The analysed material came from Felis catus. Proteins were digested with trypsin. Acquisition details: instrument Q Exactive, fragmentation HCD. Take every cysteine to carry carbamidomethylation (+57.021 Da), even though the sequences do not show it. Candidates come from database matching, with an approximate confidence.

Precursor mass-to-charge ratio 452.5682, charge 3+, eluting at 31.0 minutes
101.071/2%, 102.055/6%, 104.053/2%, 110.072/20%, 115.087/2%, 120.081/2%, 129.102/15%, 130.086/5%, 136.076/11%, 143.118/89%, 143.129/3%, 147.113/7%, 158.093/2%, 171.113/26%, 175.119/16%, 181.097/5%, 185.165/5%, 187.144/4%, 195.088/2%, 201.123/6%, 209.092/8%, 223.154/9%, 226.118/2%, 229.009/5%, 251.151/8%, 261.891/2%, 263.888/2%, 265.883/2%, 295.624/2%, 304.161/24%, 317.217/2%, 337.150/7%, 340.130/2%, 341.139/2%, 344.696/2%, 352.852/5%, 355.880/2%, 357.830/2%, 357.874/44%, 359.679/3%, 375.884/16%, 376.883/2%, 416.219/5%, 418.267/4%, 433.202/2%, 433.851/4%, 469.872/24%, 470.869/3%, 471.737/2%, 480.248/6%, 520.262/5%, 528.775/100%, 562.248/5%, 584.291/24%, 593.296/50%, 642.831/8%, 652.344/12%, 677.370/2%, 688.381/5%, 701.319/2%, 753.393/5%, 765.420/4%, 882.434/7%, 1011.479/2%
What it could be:
1. AVEPQLREEER: 99%
PTMs: none
Calculated monoisotopic mass: 1354.6841 Da
Matched intensity: 59%
Bonds covered: 10 of 10
Protein's organism: Felis catus
Residues the ladder does not order: none
Assigned peaks: 175.119: y1+ +R | 304.161: y2+ +E | 433.202: y3+ +E | 562.248: y4+ +E | 359.679: y5++ +R | 416.219: y6++ +L | 480.248: y7++ +Q | 528.775: y8++ +P | 352.852: y8+++ | 593.296: y9++ +E | 642.831: y10++ +V | 171.113: b2+ +AV | 158.093: y1-NH3+ | 701.319: y5-NH3+ | 471.737: y7-NH3++ | 520.262: y8-NH3++ | 584.291: y9-H2O++ | 143.118: a2+ | 226.118: internal-PQ | 753.393: internal-PQLREE | 101.071: imm(Q) | 102.055: imm(E)